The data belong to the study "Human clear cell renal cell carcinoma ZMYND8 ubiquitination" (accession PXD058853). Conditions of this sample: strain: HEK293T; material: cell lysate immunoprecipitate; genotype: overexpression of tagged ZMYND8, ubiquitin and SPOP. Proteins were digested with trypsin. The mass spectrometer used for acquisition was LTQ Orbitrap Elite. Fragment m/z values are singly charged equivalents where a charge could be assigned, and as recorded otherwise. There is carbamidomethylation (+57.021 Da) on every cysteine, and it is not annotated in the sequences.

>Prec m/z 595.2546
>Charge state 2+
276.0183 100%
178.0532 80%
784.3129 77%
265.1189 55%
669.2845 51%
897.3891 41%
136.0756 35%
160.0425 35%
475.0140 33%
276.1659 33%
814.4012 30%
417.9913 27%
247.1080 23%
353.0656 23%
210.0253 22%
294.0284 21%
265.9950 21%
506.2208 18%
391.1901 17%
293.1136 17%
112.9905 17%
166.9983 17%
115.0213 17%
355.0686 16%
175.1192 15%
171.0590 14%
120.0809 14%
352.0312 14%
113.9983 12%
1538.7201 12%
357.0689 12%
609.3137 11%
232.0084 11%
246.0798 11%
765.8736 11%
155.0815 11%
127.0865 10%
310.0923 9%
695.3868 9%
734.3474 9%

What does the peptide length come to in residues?
Peptide length = 9 residues.

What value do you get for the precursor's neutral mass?
The m/z less the proton mass (1.00728), all multiplied by 2, is 1188.495 Da.

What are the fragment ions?
y1 +R at 175.1192, y2 +T at 276.1659, y3 +D at 391.1901, y4 +D at 506.2208, y5 +Y at 669.2845, y6 +D at 784.3129, y7 +L at 897.3891, b2 +EY at 293.1136, a2 at 265.1189, imm. Y at 136.0756

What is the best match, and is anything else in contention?
EYLDYDDTR
Conf.: high

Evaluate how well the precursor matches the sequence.
The calculated m/z comes out at 595.2540, for an error of +1.0 ppm.